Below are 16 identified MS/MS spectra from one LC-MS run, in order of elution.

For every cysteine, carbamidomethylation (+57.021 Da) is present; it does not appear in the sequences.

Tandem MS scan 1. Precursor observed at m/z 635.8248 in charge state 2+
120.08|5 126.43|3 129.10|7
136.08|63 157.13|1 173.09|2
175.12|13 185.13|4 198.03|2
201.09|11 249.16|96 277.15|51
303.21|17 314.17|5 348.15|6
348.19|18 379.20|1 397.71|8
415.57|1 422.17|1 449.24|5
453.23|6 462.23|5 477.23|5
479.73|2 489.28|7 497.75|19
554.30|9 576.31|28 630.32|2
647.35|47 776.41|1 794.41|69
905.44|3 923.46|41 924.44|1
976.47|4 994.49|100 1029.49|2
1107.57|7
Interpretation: YLAEFASGEKR, 0.99
Calculated mass: 1269.6354 Da; Taxon: Sordaria macrospora
Peak annotations:
120.08|5[immonium F] 126.43|3[?] 129.10|7[?]
136.08|63[immonium Y] 157.13|1[LA-CO internal] 173.09|2[AE-CO internal]
175.12|13[y1+] 185.13|4[LA internal] 198.03|2[?]
201.09|11[AE internal] 249.16|96[a2+] 277.15|51[b2+]
303.21|17[y2+] 314.17|5[LAE internal] 348.15|6[AEF internal]
348.19|18[b3+] 379.20|1[?] 397.71|8[y7++]
415.57|1[?] 422.17|1[?] 449.24|5[a4+]
453.23|6[y8-H2O++] 462.23|5[y8++] 477.23|5[b4+]
479.73|2[?] 489.28|7[y4+] 497.75|19[y9++]
554.30|9[y10++] 576.31|28[y5+] 630.32|2[y6-NH3+]
647.35|47[y6+] 776.41|1[y7-H2O+] 794.41|69[y7+]
905.44|3[y8-H2O+] 923.46|41[y8+] 924.44|1[?]
976.47|4[y9-H2O+] 994.49|100[y9+] 1029.49|2[?]
1107.57|7[?]

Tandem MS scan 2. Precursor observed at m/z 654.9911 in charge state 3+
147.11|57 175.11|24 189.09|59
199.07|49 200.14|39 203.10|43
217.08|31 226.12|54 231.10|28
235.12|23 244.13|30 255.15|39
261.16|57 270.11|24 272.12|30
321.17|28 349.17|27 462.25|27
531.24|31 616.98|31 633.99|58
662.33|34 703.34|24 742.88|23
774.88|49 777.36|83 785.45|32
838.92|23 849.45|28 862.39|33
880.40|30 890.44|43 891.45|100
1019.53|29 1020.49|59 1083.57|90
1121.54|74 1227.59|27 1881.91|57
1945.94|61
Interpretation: DTAKDTFTPHLM[Oxidation]TQVNK, 0.90
Calculated mass: 1961.9517 Da; Taxon: Sordaria macrospora
Peak annotations:
147.11|57[y1+] 175.11|24[?] 189.09|59[a2+]
199.07|49[b2-H2O+] 200.14|39[?] 203.10|43[?]
217.08|31[b2+] 226.12|54[?] 231.10|28[?]
235.12|23[?] 244.13|30[y2-NH3+] 255.15|39[?]
261.16|57[y2+] 270.11|24[b3-H2O+] 272.12|30[?]
321.17|28[?] 349.17|27[?] 462.25|27[?]
531.24|31[b5+] 616.98|31[?] 633.99|58[?]
662.33|34[?] 703.34|24[?] 742.88|23[?]
774.88|49[?] 777.36|83[?] 785.45|32[y7-CH4SO+]
838.92|23[?] 849.45|28[y7+] 862.39|33[b8-H2O+]
880.40|30[b8+] 890.44|43[?] 891.45|100[?]
1019.53|29[?] 1020.49|59[?] 1083.57|90[y9+]
1121.54|74[?] 1227.59|27[b11+] 1881.91|57[?]
1945.94|61[?]

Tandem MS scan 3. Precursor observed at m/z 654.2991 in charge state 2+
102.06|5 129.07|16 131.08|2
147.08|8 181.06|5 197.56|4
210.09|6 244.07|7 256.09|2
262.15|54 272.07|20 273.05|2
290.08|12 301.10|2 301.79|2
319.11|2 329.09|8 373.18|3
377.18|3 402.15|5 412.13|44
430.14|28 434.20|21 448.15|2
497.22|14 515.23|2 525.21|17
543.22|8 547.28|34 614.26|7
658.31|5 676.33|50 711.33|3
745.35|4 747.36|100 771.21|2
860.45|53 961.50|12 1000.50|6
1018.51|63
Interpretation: ECGTLAELGDSR, 0.99
Calculated mass: 1306.5823 Da; Taxon: Sordaria macrospora
Peak annotations:
102.06|5[a1+] 129.07|16[?] 131.08|2[?]
147.08|8[?] 181.06|5[?] 197.56|4[?]
210.09|6[?] 244.07|7[?] 256.09|2[?]
262.15|54[y2+] 272.07|20[b2-H2O+] 273.05|2[?]
290.08|12[b2+] 301.10|2[?] 301.79|2[?]
319.11|2[a3+] 329.09|8[b3-H2O+] 373.18|3[?]
377.18|3[y3+] 402.15|5[?] 412.13|44[?]
430.14|28[b4-H2O+] 434.20|21[y4+] 448.15|2[b4+]
497.22|14[?] 515.23|2[?] 525.21|17[?]
543.22|8[b5-H2O+] 547.28|34[y5+] 614.26|7[b6-H2O+]
658.31|5[y6-H2O+] 676.33|50[y6+] 711.33|3[?]
745.35|4[?] 747.36|100[y7+] 771.21|2[?]
860.45|53[y8+] 961.50|12[y9+] 1000.50|6[y10-H2O+]
1018.51|63[y10+]

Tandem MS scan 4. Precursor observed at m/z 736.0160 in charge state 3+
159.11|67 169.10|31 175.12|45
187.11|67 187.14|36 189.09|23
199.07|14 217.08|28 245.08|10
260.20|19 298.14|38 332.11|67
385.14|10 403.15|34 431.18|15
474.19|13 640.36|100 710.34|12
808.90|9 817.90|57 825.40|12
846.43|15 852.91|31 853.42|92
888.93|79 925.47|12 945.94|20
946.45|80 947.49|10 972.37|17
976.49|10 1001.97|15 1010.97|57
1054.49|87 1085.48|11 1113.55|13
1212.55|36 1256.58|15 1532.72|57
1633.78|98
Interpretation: VSEDAATNFGCIVSDAHTRR, 0.90
Calculated mass: 2205.0233 Da; Taxon: Sordaria macrospora
Peak annotations:
159.11|67[a2+] 169.10|31[b2-H2O+] 175.12|45[y1+]
187.11|67[b2+] 187.14|36[?] 189.09|23[SE-CO internal]
199.07|14[SE-H2O internal] 217.08|28[SE internal] 245.08|10[ED internal]
260.20|19[?] 298.14|38[b3-H2O+] 332.11|67[SED internal]
385.14|10[?] 403.15|34[SEDA internal] 431.18|15[b4+]
474.19|13[?] 640.36|100[y5+] 710.34|12[?]
808.90|9[?] 817.90|57[?] 825.40|12[y7-NH3+]
846.43|15[?] 852.91|31[y15++] 853.42|92[?]
888.93|79[?] 925.47|12[?] 945.94|20[y17++]
946.45|80[?] 947.49|10[?] 972.37|17[?]
976.49|10[?] 1001.97|15[?] 1010.97|57[?]
1054.49|87[?] 1085.48|11[?] 1113.55|13[?]
1212.55|36[?] 1256.58|15[?] 1532.72|57[y13+]
1633.78|98[y14+]

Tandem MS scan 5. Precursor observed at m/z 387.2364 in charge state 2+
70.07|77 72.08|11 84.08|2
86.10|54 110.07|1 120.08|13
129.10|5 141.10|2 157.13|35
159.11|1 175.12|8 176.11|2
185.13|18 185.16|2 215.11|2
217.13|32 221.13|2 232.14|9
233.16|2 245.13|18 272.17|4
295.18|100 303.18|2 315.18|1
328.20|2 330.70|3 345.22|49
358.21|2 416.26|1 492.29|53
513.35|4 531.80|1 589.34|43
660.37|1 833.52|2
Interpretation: LAPFLGR, 0.99
Calculated mass: 772.4596 Da; Taxon: Sordaria macrospora
Peak annotations:
70.07|77[immonium P] 72.08|11[?] 84.08|2[?]
86.10|54[immonium L/I] 110.07|1[?] 120.08|13[immonium F]
129.10|5[?] 141.10|2[?] 157.13|35[a2+]
159.11|1[?] 175.12|8[y1+] 176.11|2[?]
185.13|18[b2+] 185.16|2[?] 215.11|2[y2-NH3+]
217.13|32[PF-CO internal] 221.13|2[?] 232.14|9[y2+]
233.16|2[?] 245.13|18[PF internal] 272.17|4[?]
295.18|100[y5++] 303.18|2[?] 315.18|1[?]
328.20|2[y3-NH3+] 330.70|3[y6++] 345.22|49[y3+]
358.21|2[PFL internal] 416.26|1[?] 492.29|53[y4+]
513.35|4[?] 531.80|1[?] 589.34|43[y5+]
660.37|1[?] 833.52|2[?]

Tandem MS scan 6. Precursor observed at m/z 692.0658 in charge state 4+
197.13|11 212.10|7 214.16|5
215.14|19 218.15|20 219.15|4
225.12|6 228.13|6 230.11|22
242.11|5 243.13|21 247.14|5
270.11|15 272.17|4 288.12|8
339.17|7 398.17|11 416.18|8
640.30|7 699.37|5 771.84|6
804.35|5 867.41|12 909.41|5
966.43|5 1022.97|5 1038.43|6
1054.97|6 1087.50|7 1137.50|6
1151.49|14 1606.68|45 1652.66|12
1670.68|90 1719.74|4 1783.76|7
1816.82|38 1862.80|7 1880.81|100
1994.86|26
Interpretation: DATQIEINPLSETSDHKVM[Oxidation]CM[Oxidation]DAK, 0.90
Calculated mass: 2764.2354 Da; Taxon: Sordaria macrospora
Peak annotations:
197.13|11[?] 212.10|7[NP internal] 214.16|5[?]
215.14|19[IE-CO internal] 218.15|20[y2+] 219.15|4[?]
225.12|6[IE-H2O internal] 228.13|6[IN internal] 230.11|22[TQ internal]
242.11|5[?] 243.13|21[IE internal] 247.14|5[?]
270.11|15[b3-H2O+] 272.17|4[?] 288.12|8[b3+]
339.17|7[?] 398.17|11[b4-H2O+] 416.18|8[b4+]
640.30|7[b6-H2O+] 699.37|5[?] 771.84|6[?]
804.35|5[?] 867.41|12[b8-H2O+] 909.41|5[?]
966.43|5[?] 1022.97|5[?] 1038.43|6[?]
1054.97|6[?] 1087.50|7[y9-CH4SO+] 1137.50|6[?]
1151.49|14[y9+] 1606.68|45[y14-CH4SO+] 1652.66|12[y14-H2O+]
1670.68|90[y14+] 1719.74|4[?] 1783.76|7[y15+]
1816.82|38[y16-CH4SO+] 1862.80|7[y16-H2O+] 1880.81|100[y16+]
1994.86|26[y17+]

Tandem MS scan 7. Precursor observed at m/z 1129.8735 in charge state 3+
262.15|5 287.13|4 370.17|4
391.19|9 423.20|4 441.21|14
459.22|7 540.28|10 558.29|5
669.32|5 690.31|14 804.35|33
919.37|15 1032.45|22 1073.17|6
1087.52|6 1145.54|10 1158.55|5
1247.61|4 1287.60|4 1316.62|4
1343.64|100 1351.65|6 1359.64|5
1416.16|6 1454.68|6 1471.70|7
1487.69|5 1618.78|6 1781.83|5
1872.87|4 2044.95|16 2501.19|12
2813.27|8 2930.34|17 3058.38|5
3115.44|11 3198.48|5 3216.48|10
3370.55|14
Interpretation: TATGGAVEAEAGDKKGYYFQPTIIDNPSDESR, 0.90
Calculated mass: 3386.5903 Da; Taxon: Sordaria macrospora
Peak annotations:
262.15|5[y2+] 287.13|4[ATGG internal] 370.17|4[b5-H2O+]
391.19|9[y3+] 423.20|4[?] 441.21|14[b6-H2O+]
459.22|7[b6+] 540.28|10[b7-H2O+] 558.29|5[b7+]
669.32|5[b8-H2O+] 690.31|14[y6+] 804.35|33[y7+]
919.37|15[y8+] 1032.45|22[y9+] 1073.17|6[?]
1087.52|6[?] 1145.54|10[y10+] 1158.55|5[?]
1247.61|4[?] 1287.60|4[?] 1316.62|4[?]
1343.64|100[y12+] 1351.65|6[?] 1359.64|5[?]
1416.16|6[?] 1454.68|6[y13-NH3+] 1471.70|7[y13+]
1487.69|5[?] 1618.78|6[y14+] 1781.83|5[y15+]
1872.87|4[?] 2044.95|16[b20+] 2501.19|12[y22+]
2813.27|8[y25-NH3+] 2930.34|17[?] 3058.38|5[?]
3115.44|11[?] 3198.48|5[y30-NH3+] 3216.48|10[?]
3370.55|14[?]

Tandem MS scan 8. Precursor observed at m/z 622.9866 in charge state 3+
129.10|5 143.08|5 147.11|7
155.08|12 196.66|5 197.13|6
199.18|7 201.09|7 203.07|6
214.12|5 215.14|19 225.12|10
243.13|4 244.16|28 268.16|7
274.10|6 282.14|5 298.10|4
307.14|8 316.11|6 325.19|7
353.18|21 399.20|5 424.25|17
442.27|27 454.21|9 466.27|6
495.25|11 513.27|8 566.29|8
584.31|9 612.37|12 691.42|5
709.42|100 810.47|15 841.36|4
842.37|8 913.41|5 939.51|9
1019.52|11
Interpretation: ELGAAAAASDAETPGIPTPK, 0.99
Calculated mass: 1865.9371 Da; Taxon: Sordaria macrospora
Peak annotations:
129.10|5[y1-H2O+] 143.08|5[AA internal] 147.11|7[y1+]
155.08|12[PG internal] 196.66|5[?] 197.13|6[?]
199.18|7[?] 201.09|7[AE internal] 203.07|6[SD internal]
214.12|5[AAA internal] 215.14|19[a2+] 225.12|10[b2-H2O+]
243.13|4[b2+] 244.16|28[y2+] 268.16|7[PGI internal]
274.10|6[ASD internal] 282.14|5[b3-H2O+] 298.10|4[DAE-H2O internal]
307.14|8[?] 316.11|6[DAE internal] 325.19|7[?]
353.18|21[b4-H2O+] 399.20|5[?] 424.25|17[y4-H2O+]
442.27|27[y4+] 454.21|9[?] 466.27|6[PGIPT internal]
495.25|11[b6-H2O+] 513.27|8[b6+] 566.29|8[b7-H2O+]
584.31|9[b7+] 612.37|12[y6+] 691.42|5[y7-H2O+]
709.42|100[y7+] 810.47|15[y8+] 841.36|4[?]
842.37|8[?] 913.41|5[?] 939.51|9[y9+]
1019.52|11[?]

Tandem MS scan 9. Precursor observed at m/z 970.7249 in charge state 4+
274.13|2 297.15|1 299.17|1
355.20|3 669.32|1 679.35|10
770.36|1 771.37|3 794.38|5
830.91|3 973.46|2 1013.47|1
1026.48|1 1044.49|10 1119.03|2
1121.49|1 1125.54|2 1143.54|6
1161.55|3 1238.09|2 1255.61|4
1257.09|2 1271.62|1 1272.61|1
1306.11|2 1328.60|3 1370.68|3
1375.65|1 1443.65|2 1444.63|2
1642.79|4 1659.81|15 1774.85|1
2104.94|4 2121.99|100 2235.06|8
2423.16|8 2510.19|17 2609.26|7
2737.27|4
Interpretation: TATVQDATGQAVQVSTSLPSYDQRPQQLDDGAVYNR, 0.90
Calculated mass: 3878.8671 Da; Taxon: Sordaria macrospora
Peak annotations:
274.13|2[?] 297.15|1[?] 299.17|1[QAV internal]
355.20|3[b4-H2O+] 669.32|1[b7-H2O+] 679.35|10[y6+]
770.36|1[b8-H2O+] 771.37|3[b8-NH3+] 794.38|5[y7+]
830.91|3[?] 973.46|2[b10+] 1013.47|1[?]
1026.48|1[b11-H2O+] 1044.49|10[b11+] 1119.03|2[?]
1121.49|1[?] 1125.54|2[b12-H2O+] 1143.54|6[b12+]
1161.55|3[y20++] 1238.09|2[?] 1255.61|4[y22++]
1257.09|2[?] 1271.62|1[b13+] 1272.61|1[b13+ isotope]
1306.11|2[?] 1328.60|3[?] 1370.68|3[b14+]
1375.65|1[y12+] 1443.65|2[?] 1444.63|2[?]
1642.79|4[y14-NH3+] 1659.81|15[y14+] 1774.85|1[y15+]
2104.94|4[y18-NH3+] 2121.99|100[y18+] 2235.06|8[y19+]
2423.16|8[y21+] 2510.19|17[y22+] 2609.26|7[y23+]
2737.27|4[y24+]

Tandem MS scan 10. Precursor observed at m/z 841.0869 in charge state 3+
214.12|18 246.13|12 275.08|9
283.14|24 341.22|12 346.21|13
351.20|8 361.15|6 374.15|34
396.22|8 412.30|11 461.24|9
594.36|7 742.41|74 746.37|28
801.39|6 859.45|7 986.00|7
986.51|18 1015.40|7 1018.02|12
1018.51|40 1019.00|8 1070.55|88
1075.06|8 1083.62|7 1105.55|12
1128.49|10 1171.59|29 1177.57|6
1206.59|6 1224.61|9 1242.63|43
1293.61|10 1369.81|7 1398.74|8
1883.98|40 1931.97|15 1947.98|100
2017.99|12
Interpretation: VNCISPGYM[Oxidation]DTALNKVPALDAQK, 0.90
Calculated mass: 2520.2352 Da; Taxon: Sordaria macrospora
Peak annotations:
214.12|18[b2+] 246.13|12[?] 275.08|9[?]
283.14|24[?] 341.22|12[?] 346.21|13[y3+]
351.20|8[?] 361.15|6[CIS internal] 374.15|34[b3+]
396.22|8[?] 412.30|11[?] 461.24|9[y4+]
594.36|7[?] 742.41|74[y7+] 746.37|28[?]
801.39|6[?] 859.45|7[?] 986.00|7[?]
986.51|18[?] 1015.40|7[?] 1018.02|12[y19++]
1018.51|40[?] 1019.00|8[?] 1070.55|88[?]
1075.06|8[?] 1083.62|7[y10+] 1105.55|12[?]
1128.49|10[?] 1171.59|29[?] 1177.57|6[?]
1206.59|6[?] 1224.61|9[?] 1242.63|43[?]
1293.61|10[?] 1369.81|7[?] 1398.74|8[?]
1883.98|40[y18-CH4SO+] 1931.97|15[?] 1947.98|100[y18+]
2017.99|12[y19-NH3+]

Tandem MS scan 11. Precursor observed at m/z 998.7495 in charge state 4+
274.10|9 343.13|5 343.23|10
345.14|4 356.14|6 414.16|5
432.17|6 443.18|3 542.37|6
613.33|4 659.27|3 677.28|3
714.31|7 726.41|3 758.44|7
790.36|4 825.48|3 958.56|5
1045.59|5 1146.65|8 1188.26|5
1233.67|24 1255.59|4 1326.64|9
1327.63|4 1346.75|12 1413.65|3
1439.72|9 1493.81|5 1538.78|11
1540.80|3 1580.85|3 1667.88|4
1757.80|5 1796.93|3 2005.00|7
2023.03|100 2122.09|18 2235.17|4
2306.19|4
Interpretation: ASDASPEMEQVKGNELAIVPEESSFLSTSTVTDAKPVK, 0.99
Calculated mass: 3990.9620 Da; Taxon: Sordaria macrospora
Peak annotations:
274.10|9[b3+] 343.13|5[?] 343.23|10[y3+]
345.14|4[b4+] 356.14|6[PEE internal] 414.16|5[b5-H2O+]
432.17|6[b5+] 443.18|3[PEES internal] 542.37|6[y5+]
613.33|4[?] 659.27|3[?] 677.28|3[PEESSF internal]
714.31|7[b14-NH3++] 726.41|3[?] 758.44|7[y7+]
790.36|4[?] 825.48|3[?] 958.56|5[y9+]
1045.59|5[y10+] 1146.65|8[?] 1188.26|5[?]
1233.67|24[y12+] 1255.59|4[?] 1326.64|9[?]
1327.63|4[?] 1346.75|12[y13+] 1413.65|3[?]
1439.72|9[?] 1493.81|5[y14+] 1538.78|11[?]
1540.80|3[?] 1580.85|3[y15+] 1667.88|4[y16+]
1757.80|5[b17+] 1796.93|3[y17+] 2005.00|7[y19-H2O+]
2023.03|100[y19+] 2122.09|18[y20+] 2235.17|4[y21+]
2306.19|4[y22+]

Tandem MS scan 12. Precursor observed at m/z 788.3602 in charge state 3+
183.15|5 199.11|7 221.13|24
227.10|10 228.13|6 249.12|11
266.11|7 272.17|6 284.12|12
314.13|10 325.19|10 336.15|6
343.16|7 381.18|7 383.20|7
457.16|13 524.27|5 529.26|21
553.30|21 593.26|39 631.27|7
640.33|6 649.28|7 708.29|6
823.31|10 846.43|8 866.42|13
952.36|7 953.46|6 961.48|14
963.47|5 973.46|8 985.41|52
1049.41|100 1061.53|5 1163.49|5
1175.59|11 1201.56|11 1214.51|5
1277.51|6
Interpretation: TFSPESPINIDLPEDDPDSM[Oxidation]K, 0.99
Calculated mass: 2362.0522 Da; Taxon: Sordaria macrospora
Peak annotations:
183.15|5[?] 199.11|7[PE-CO internal] 221.13|24[a2+]
227.10|10[PE internal] 228.13|6[IN internal] 249.12|11[b2+]
266.11|7[?] 272.17|6[?] 284.12|12[?]
314.13|10[SPE internal] 325.19|10[PIN internal] 336.15|6[b3+]
343.16|7[NID internal] 381.18|7[y3+] 383.20|7[?]
457.16|13[PEDD internal] 524.27|5[PESPI internal] 529.26|21[y5-CH4SO+]
553.30|21[PINID internal] 593.26|39[y5+] 631.27|7[b6-H2O+]
640.33|6[?] 649.28|7[b6+] 708.29|6[y6+]
823.31|10[y7+] 846.43|8[?] 866.42|13[?]
952.36|7[y8+] 953.46|6[?] 961.48|14[?]
963.47|5[?] 973.46|8[b9+] 985.41|52[y9-CH4SO+]
1049.41|100[y9+] 1061.53|5[?] 1163.49|5[?]
1175.59|11[?] 1201.56|11[b11+] 1214.51|5[?]
1277.51|6[y11+]

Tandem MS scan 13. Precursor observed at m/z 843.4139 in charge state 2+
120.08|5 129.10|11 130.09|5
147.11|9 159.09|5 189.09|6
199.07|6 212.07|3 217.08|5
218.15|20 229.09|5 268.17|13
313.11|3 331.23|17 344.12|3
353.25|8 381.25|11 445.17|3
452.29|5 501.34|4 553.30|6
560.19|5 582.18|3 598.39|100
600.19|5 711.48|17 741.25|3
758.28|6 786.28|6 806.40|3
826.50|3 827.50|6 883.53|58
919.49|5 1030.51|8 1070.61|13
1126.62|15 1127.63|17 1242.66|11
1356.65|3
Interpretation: DTNNDGWGDIPGLIAK, 0.99
Calculated mass: 1684.8057 Da; Taxon: Sordaria macrospora
Peak annotations:
120.08|5[?] 129.10|11[y1-H2O+] 130.09|5[y1-NH3+]
147.11|9[y1+] 159.09|5[immonium W] 189.09|6[a2+]
199.07|6[b2-H2O+] 212.07|3[?] 217.08|5[b2+]
218.15|20[y2+] 229.09|5[NN internal] 268.17|13[IPG internal]
313.11|3[b3-H2O+] 331.23|17[y3+] 344.12|3[NND internal]
353.25|8[?] 381.25|11[IPGL internal] 445.17|3[b4+]
452.29|5[PGLIA internal] 501.34|4[y5+] 553.30|6[?]
560.19|5[b5+] 582.18|3[?] 598.39|100[y6+]
600.19|5[b6-NH3+] 711.48|17[y7+] 741.25|3[?]
758.28|6[?] 786.28|6[b7-NH3+] 806.40|3[?]
826.50|3[y8+] 827.50|6[?] 883.53|58[y9+]
919.49|5[?] 1030.51|8[?] 1070.61|13[?]
1126.62|15[y11+] 1127.63|17[y11+ isotope] 1242.66|11[?]
1356.65|3[?]

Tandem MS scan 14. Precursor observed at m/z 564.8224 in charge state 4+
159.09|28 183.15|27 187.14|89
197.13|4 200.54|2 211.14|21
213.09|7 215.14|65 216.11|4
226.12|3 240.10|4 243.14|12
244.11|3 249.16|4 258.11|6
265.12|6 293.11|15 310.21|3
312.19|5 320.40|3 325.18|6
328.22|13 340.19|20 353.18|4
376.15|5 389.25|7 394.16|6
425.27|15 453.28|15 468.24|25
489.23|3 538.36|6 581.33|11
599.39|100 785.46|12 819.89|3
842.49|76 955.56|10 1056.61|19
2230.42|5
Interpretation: TLIPIEQLYETIGWPLNKK, 0.99
Calculated mass: 2255.2566 Da; Taxon: Sordaria macrospora
Peak annotations:
159.09|28[?] 183.15|27[IP-CO internal] 187.14|89[a2+]
197.13|4[b2-H2O+] 200.54|2[?] 211.14|21[IP internal]
213.09|7[?] 215.14|65[b2+] 216.11|4[GW-CO internal]
226.12|3[?] 240.10|4[EQ-H2O internal] 243.14|12[NK internal]
244.11|3[GW internal] 249.16|4[?] 258.11|6[EQ internal]
265.12|6[YE-CO internal] 293.11|15[YE internal] 310.21|3[b3-H2O+]
312.19|5[?] 320.40|3[?] 325.18|6[PLN internal]
328.22|13[b3+] 340.19|20[PIE internal] 353.18|4[?]
376.15|5[YET-H2O internal] 389.25|7[y3+] 394.16|6[YET internal]
425.27|15[b4+] 453.28|15[PLNK internal] 468.24|25[PIEQ internal]
489.23|3[?] 538.36|6[b5+] 581.33|11[PIEQL internal]
599.39|100[y5+] 785.46|12[y6+] 819.89|3[?]
842.49|76[y7+] 955.56|10[y8+] 1056.61|19[y9+]
2230.42|5[?]

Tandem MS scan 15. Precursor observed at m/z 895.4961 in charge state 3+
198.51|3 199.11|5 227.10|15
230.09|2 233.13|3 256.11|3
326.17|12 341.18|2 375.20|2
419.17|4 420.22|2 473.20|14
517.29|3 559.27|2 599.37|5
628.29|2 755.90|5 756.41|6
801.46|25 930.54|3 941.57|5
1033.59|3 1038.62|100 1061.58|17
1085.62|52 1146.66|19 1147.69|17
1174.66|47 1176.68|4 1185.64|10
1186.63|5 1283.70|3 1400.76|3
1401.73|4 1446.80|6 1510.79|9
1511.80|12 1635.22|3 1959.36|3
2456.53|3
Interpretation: VLGRDFLPYLPEVM[Oxidation]PPLLELASAK, 0.90
Calculated mass: 2683.4659 Da; Taxon: Sordaria macrospora
Peak annotations:
198.51|3[?] 199.11|5[PE-CO internal] 227.10|15[PE internal]
230.09|2[?] 233.13|3[?] 256.11|3[?]
326.17|12[PEV internal] 341.18|2[?] 375.20|2[?]
419.17|4[?] 420.22|2[?] 473.20|14[PEVM[Oxidation] internal]
517.29|3[?] 559.27|2[?] 599.37|5[?]
628.29|2[?] 755.90|5[y14++] 756.41|6[?]
801.46|25[b7+] 930.54|3[?] 941.57|5[y9+]
1033.59|3[?] 1038.62|100[y10+] 1061.58|17[b9+]
1085.62|52[?] 1146.66|19[?] 1147.69|17[?]
1174.66|47[b10+] 1176.68|4[?] 1185.64|10[y11+]
1186.63|5[?] 1283.70|3[?] 1400.76|3[b12+]
1401.73|4[?] 1446.80|6[?] 1510.79|9[?]
1511.80|12[?] 1635.22|3[?] 1959.36|3[?]
2456.53|3[?]

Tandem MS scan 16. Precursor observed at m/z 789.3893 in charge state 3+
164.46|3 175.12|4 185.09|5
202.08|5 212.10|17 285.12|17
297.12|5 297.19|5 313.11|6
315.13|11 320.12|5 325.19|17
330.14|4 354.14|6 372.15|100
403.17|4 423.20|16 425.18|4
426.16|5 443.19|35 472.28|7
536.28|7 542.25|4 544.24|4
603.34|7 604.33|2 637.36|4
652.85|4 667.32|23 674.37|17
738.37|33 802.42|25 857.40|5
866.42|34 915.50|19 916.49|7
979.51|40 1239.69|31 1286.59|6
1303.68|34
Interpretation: [Acetyl]-ASNGAVDGFTTPNILQAMLTM[Oxidation]R, 0.99
Calculated mass: 2365.1406 Da; Taxon: Sordaria macrospora
Peak annotations:
164.46|3[?] 175.12|4[y1+] 185.09|5[?]
202.08|5[SN internal] 212.10|17[y3++] 285.12|17[?]
297.12|5[b3-H2O+] 297.19|5[?] 313.11|6[?]
315.13|11[b3+] 320.12|5[DGF internal] 325.19|17[PNI internal]
330.14|4[SNGA internal] 354.14|6[b4-H2O+] 372.15|100[b4+]
403.17|4[?] 423.20|16[y3+] 425.18|4[b5-H2O+]
426.16|5[b5-NH3+] 443.19|35[b5+] 472.28|7[y4-CH4SO+]
536.28|7[y4+] 542.25|4[b6+] 544.24|4[?]
603.34|7[?] 604.33|2[?] 637.36|4[?]
652.85|4[?] 667.32|23[y5+] 674.37|17[y6-CH4SO+]
738.37|33[y6+] 802.42|25[y7-CH4SO+] 857.40|5[?]
866.42|34[y7+] 915.50|19[y8-CH4SO+] 916.49|7[?]
979.51|40[y8+] 1239.69|31[y11-CH4SO+] 1286.59|6[?]
1303.68|34[y11+]

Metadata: Taxon: Sordaria macrospora. Experimental condition: strain: R19027 (wild type); genotype: wild type; genome: PRJNA391581; material: mycelium; time: 7 days; medium: BMM liquid medium; method: trypsin digestion, pH 8. The peptides result from digestion with trypsin.